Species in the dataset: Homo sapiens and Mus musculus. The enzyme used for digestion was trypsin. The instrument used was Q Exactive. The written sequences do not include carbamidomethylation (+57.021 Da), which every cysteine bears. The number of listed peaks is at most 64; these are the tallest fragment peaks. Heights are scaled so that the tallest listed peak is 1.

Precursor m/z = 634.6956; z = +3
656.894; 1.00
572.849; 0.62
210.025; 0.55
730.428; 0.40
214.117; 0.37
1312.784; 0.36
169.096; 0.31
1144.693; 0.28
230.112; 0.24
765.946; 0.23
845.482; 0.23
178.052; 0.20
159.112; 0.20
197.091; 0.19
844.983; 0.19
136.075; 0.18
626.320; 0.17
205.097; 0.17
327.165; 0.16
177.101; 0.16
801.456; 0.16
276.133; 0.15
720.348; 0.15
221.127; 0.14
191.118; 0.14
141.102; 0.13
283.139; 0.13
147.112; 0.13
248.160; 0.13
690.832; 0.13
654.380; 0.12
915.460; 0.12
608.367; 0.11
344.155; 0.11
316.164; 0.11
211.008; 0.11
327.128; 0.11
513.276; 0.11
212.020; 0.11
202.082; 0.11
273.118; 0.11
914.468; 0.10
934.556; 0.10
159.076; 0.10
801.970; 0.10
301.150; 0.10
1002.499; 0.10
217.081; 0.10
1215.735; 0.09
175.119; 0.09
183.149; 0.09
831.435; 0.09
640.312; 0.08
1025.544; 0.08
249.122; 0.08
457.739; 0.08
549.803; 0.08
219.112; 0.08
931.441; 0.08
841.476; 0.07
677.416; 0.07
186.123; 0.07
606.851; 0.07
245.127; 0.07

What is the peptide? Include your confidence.
VNSAAFPAPIEKTISKTK (0.99)

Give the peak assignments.
| m/z | ion |
|---|---|
| 147.112 | y1 |
| 248.160 | y2 |
| 677.416 | y6 |
| 934.556 | y8 |
| 1144.693 | y10 |
| 572.849 | y10^2+ |
| 1215.735 | y11 |
| 608.367 | y11^2+ |
| 1312.784 | y12 |
| 656.894 | y12^2+ |
| 730.428 | y13^2+ |
| 765.946 | y14^2+ |
| 801.456 | y15^2+ |
| 844.983 | y16^2+ |
| 214.117 | b2 |
| 301.150 | b3 |
| 197.091 | b2-NH3 |
| 283.139 | b3-H2O |
| 186.123 | a2 |
| 141.102 | int(PA-CO) |
| 159.076 | int(SA) |
| 169.096 | int(PA) |
| 191.118 | int(AF-CO) |
| 202.082 | int(NS) |
| 219.112 | int(AF) |
| 230.112 | int(SAA) |
| 245.127 | int(FP) |
| 273.118 | int(NSA) |
| 316.164 | int(AFP) |
| 344.155 | int(NSAA) |
| 845.482 | y16^2+ iso1 |